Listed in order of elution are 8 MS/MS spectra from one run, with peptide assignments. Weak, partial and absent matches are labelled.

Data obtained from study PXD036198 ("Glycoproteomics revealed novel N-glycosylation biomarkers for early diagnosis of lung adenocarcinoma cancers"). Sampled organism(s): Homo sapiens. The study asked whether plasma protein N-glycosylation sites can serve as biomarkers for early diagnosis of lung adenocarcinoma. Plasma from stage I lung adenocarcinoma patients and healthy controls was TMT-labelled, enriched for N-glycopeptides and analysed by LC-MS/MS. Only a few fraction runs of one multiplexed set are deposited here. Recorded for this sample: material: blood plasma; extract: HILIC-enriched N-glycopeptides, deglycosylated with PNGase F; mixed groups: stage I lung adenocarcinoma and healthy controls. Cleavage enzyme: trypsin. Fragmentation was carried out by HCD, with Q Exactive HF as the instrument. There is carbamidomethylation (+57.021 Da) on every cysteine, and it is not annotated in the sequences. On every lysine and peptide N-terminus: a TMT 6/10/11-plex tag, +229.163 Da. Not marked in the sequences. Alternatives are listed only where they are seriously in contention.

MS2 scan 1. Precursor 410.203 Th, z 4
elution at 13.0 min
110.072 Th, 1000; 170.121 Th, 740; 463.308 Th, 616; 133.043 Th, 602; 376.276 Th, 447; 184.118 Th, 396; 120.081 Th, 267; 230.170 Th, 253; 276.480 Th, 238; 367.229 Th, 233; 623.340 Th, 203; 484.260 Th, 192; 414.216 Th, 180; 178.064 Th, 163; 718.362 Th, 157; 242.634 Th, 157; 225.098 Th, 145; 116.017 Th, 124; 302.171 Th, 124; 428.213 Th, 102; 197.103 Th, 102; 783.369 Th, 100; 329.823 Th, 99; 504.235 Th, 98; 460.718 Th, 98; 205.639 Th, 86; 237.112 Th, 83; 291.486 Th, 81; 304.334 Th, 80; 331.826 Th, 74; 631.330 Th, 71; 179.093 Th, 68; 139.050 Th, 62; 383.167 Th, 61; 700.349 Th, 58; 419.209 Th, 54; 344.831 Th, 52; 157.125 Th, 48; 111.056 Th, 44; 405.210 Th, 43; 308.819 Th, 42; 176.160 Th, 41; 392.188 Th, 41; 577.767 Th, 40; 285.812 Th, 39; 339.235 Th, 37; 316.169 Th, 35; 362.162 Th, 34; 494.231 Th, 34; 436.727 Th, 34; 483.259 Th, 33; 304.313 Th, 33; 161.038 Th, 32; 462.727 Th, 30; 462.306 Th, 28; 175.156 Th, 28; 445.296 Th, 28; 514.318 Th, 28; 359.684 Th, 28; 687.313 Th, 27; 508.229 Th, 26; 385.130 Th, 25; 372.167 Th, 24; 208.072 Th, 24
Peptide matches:
1) HNFSHCCSK via the M+3 peak - more likely than not, 65%
2) HN[Deamidated]FSHCCSK via the M+2 peak - less likely, 35%
The extra dalton could be deamidation or an isotope peak.
Peak labels (top candidate): {"immonium H": 110.072, "immonium F": 120.081, "immonium C(cam)": 133.043, "b1++": 184.118, "internal SH-CO": 197.103, "internal SH": 225.098, "cleaved tag": 230.170, "a1": 339.235, "b1": 367.229, "internal FSH": 372.167, "y1": 376.276, "internal SHC": 385.130, "y4++": 392.188, "y2-H2O": 445.296, "y5++": 460.718, "y2": 463.308, "y6++": 504.235, "y7++": 577.767, "y3": 623.340, "y4": 783.369}

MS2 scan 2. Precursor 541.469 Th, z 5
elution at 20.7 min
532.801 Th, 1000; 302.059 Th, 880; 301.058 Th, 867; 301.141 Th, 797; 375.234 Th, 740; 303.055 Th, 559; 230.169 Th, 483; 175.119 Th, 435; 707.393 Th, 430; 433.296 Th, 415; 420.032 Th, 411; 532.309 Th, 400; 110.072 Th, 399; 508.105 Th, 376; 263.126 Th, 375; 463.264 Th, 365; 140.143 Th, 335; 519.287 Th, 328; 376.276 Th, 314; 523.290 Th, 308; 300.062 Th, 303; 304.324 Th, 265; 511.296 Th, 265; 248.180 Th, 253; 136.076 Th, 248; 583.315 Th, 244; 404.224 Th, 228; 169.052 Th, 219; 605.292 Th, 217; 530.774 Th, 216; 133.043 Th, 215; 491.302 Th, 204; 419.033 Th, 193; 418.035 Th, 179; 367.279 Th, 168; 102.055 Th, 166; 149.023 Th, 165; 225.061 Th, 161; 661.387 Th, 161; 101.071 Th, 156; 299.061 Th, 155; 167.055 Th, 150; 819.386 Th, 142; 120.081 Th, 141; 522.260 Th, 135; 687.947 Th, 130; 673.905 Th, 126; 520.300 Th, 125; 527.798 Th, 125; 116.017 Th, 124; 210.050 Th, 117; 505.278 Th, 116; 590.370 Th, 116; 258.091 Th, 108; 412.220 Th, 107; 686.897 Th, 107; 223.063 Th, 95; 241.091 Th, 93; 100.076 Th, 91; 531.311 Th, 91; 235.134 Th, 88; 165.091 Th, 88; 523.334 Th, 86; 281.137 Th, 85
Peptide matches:
1) YKDGDQCETSPCQNQGK via the M+1 peak - more likely than not, 75%
2) something unlisted - less likely, 25%
Peak labels: {"immonium Q": 101.071, "immonium E": 102.055, "immonium C(cam)": 133.043, "immonium Y": 136.076, "cleaved tag": 230.169, "y1": 376.276, "y2": 433.296, "b5++": 519.287, "y7-NH3++": 522.260, "y7++": 530.774, "b6++": 583.315}

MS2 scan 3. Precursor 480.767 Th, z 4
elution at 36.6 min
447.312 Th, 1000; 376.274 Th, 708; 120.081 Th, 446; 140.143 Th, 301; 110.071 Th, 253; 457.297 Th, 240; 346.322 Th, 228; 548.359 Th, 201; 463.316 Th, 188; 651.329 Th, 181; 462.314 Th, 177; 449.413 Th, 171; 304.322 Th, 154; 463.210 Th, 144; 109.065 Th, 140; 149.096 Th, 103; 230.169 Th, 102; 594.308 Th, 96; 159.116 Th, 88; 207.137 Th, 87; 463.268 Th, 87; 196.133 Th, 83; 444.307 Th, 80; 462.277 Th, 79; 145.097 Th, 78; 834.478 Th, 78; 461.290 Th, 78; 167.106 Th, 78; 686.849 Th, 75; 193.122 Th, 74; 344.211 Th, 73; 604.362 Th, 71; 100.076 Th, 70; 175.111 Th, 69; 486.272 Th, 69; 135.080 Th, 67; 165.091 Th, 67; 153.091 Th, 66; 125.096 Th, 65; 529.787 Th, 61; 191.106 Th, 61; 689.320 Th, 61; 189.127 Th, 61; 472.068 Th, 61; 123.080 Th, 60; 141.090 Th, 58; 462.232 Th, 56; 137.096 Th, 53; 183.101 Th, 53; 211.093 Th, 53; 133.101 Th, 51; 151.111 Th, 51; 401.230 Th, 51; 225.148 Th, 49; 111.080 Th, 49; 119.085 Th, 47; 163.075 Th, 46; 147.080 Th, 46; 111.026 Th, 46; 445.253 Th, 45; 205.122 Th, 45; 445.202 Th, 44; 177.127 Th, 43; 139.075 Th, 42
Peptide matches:
1) NLFLN[Deamidated]HSENATAK via the M+2 peak - about even, 45%
2) NLFLNHSEN[Deamidated]ATAK via the M+2 peak - less likely, 30%
3) NLFLNHSENATAK via the M+3 peak - less likely, 15%
The extra dalton could be deamidation or an isotope peak.
Peak labels (top candidate): {"immonium H": 110.071, "immonium F": 120.081, "cleaved tag": 230.169, "b1": 344.211, "y1": 376.274, "y2": 447.312, "b2": 457.297, "y3": 548.359, "b3": 604.362}

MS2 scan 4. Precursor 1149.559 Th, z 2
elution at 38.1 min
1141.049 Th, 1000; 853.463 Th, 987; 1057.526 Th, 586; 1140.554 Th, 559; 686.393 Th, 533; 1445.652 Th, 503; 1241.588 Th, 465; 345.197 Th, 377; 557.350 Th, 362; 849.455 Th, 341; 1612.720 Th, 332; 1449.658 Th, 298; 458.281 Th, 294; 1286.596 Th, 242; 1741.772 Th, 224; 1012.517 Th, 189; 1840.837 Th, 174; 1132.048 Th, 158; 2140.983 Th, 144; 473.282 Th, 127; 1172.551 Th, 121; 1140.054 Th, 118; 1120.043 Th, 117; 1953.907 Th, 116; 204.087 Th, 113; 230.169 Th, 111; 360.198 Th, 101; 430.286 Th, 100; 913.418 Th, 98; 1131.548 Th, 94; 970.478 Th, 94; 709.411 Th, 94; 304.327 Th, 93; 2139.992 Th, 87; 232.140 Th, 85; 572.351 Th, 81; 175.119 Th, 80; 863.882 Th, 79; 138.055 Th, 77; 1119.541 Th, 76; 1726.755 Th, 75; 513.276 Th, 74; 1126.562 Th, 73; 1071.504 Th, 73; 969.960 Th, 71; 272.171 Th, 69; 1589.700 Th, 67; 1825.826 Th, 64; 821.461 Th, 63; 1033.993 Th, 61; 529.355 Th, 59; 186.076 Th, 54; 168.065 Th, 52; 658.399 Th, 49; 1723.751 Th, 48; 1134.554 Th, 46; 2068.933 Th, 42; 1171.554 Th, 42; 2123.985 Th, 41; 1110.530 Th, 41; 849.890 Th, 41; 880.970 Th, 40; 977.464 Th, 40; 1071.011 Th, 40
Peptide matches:
1) DIVEYYNDSN[Deamidated]GSHVLQGR via the M+2 peak - more likely than not, 80%
2) DIVEYYNDSNGSHVLQGR via the M+3 peak - less likely, 5%
The extra dalton could be deamidation or an isotope peak.
Peak labels (top candidate): {"y1": 175.119, "cleaved tag": 230.169, "y2": 232.140, "b1": 345.197, "y3": 360.198, "a2": 430.286, "b2": 458.281, "y4": 473.282, "a3": 529.355, "b3": 557.350, "y5": 572.351, "a4": 658.399, "b4": 686.393, "y6": 709.411, "a5": 821.461, "b5": 849.455, "y8": 853.463, "b6": 1012.517, "b7": 1126.562, "b8": 1241.588}

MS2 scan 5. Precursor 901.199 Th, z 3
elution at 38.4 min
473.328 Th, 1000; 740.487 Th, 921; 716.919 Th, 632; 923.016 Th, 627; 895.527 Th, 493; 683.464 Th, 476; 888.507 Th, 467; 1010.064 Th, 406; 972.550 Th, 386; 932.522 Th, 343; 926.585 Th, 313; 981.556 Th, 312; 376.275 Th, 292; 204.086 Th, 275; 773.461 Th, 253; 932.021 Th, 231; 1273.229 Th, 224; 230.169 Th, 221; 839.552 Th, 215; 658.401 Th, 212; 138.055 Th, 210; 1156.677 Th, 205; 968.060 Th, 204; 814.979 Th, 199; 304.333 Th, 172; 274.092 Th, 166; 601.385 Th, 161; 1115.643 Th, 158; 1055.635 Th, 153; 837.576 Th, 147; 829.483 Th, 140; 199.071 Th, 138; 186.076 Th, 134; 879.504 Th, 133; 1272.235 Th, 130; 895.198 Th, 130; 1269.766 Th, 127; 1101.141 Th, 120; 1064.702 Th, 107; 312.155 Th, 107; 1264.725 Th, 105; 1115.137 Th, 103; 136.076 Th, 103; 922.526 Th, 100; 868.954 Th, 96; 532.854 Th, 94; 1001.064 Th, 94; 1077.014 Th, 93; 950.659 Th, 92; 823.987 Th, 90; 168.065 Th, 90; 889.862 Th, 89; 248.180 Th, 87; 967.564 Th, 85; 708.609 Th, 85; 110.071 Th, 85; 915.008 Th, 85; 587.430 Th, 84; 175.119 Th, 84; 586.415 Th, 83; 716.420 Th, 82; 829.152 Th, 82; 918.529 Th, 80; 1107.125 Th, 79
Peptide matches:
1) KLHINHNN[Deamidated]LTESVGPLPK via the M+2 peak - about even, 45%
2) KLHINHNNLTESVGPLPK via the M+3 peak - about even, 40%
3) something unlisted - less likely, 15%
The extra dalton could be deamidation or an isotope peak.
Peak labels (top candidate): {"immonium H": 110.071, "cleaved tag": 230.169, "y1": 376.275, "y2": 473.328, "b5++": 532.854, "y3": 586.415, "b1": 587.430, "b6++": 601.385, "b7++": 658.401, "y4": 683.464, "y5": 740.487, "b3": 837.576, "y6": 839.552, "y15-H2O++": 923.016, "y7": 926.585, "y15++": 932.021, "y15++ 13C": 932.522, "b4": 950.659, "y8": 1055.635, "b5": 1064.702, "y9": 1156.677, "y10": 1269.766}

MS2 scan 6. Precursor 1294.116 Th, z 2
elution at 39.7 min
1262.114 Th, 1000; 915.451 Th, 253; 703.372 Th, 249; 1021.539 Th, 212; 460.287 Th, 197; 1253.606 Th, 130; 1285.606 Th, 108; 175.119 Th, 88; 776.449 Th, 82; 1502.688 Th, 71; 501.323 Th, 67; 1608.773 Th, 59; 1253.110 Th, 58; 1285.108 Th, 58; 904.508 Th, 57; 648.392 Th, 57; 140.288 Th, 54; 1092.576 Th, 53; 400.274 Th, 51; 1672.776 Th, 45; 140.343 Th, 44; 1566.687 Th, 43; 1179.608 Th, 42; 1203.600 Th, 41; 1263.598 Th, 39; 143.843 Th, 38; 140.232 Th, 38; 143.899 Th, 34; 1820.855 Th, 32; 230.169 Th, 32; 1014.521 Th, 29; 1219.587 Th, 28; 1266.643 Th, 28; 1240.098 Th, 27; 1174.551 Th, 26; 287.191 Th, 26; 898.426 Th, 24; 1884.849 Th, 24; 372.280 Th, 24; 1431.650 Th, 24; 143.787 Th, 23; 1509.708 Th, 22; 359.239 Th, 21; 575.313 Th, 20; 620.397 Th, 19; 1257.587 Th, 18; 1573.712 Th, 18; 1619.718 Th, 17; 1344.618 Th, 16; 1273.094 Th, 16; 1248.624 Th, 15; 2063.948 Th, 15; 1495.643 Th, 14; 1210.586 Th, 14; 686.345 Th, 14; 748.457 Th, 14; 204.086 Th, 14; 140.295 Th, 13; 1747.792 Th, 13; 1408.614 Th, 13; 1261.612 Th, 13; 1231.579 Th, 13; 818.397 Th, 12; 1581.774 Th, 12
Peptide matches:
1) GLTFQQNASSM[Oxidation]CVPDQDTAIR via the M+3 peak - about even, 60%
2) GLTFQQN[Deamidated]ASSM[Oxidation]CVPDQDTAIR via the M+2 peak - less likely, 35%
The extra dalton could be deamidation or an isotope peak.
Peak labels (top candidate): {"y1": 175.119, "cleaved tag": 230.169, "b1": 287.191, "y3": 359.239, "a2": 372.280, "b2": 400.274, "y4": 460.287, "b3": 501.323, "y5": 575.313, "a4": 620.397, "b4": 648.392, "y6-NH3": 686.345, "y6": 703.372, "a5": 748.457, "b5": 776.449, "y7": 818.397, "y8-NH3": 898.426, "b6": 904.508, "y8": 915.451, "y9": 1014.521, "y10": 1174.551, "y11-CH4SO": 1257.587, "y12-CH4SO": 1344.618, "y12": 1408.614, "y13-CH4SO": 1431.650, "y13": 1495.643, "y14-CH4SO": 1502.688, "y14": 1566.687}

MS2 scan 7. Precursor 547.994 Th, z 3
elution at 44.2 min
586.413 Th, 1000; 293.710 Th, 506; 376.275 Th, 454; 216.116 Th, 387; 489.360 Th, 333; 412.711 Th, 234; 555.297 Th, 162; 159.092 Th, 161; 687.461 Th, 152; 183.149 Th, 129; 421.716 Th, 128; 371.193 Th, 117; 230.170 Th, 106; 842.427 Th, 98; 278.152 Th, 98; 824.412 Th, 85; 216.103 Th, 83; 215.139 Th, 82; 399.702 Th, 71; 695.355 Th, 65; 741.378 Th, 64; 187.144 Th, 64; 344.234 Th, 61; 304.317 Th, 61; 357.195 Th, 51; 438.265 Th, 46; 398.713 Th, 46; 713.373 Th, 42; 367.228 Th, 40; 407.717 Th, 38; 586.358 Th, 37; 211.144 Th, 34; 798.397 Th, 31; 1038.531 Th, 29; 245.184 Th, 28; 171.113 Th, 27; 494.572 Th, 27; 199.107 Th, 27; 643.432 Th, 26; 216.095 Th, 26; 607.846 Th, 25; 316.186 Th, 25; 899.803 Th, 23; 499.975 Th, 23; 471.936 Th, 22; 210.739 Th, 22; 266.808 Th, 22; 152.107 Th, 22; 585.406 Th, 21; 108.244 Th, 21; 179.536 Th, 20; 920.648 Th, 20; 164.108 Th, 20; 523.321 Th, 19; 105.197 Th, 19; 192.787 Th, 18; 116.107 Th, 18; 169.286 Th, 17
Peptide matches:
1) HANWTLTPLK via the M+3 peak - about even, 60%
2) HAN[Deamidated]WTLTPLK via the M+2 peak - less likely, 35%
The extra dalton could be deamidation or an isotope peak.
Peak labels (top candidate): {"immonium W": 159.092, "internal TP-CO": 171.113, "internal PL-CO": 183.149, "internal TL-CO": 187.144, "internal TP": 199.107, "internal PL": 211.144, "internal TL": 215.139, "cleaved tag": 230.170, "y2++": 245.184, "y3++": 293.710, "internal TLT": 316.186, "y4++": 344.234, "b1": 367.228, "y1": 376.275, "b2": 438.265, "y2": 489.360, "y3": 586.413, "y4": 687.461}

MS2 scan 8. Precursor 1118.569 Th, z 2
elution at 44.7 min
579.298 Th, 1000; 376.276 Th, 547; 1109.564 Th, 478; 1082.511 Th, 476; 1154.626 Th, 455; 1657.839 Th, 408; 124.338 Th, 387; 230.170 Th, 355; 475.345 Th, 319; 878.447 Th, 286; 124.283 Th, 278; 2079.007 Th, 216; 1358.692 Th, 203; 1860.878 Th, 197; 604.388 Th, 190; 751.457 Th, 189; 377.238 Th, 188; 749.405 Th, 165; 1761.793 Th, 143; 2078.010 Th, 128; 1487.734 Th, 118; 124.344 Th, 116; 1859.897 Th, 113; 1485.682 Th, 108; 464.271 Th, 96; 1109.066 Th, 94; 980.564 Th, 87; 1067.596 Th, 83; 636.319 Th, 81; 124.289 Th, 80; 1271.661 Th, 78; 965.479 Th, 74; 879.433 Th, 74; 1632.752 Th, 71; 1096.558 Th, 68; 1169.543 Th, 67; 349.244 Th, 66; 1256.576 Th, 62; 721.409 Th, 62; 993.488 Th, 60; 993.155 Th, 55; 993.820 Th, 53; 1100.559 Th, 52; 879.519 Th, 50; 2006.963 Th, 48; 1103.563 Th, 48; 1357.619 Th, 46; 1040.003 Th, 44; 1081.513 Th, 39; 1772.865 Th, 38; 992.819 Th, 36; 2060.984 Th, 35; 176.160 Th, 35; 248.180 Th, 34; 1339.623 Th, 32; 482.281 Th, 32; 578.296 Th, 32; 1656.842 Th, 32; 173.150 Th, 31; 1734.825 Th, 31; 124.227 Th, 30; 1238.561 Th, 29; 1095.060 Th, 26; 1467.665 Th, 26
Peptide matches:
1) FSDGLESN[Deamidated]SSTQFEVK via the M+2 peak - more likely than not, 65%
2) FSDGLESNSSTQFEVK via the M+3 peak - less likely, 25%
The extra dalton could be deamidation or an isotope peak.
Peak labels (top candidate): {"cleaved tag": 230.170, "a1": 349.244, "y1": 376.276, "b1": 377.238, "b2": 464.271, "y2": 475.345, "b3": 579.298, "y3": 604.388, "b4": 636.319, "a5": 721.409, "b5": 749.405, "y4": 751.457, "b6": 878.447, "y5": 879.519, "b7": 965.479, "y6": 980.564, "y7": 1067.596, "y8": 1154.626}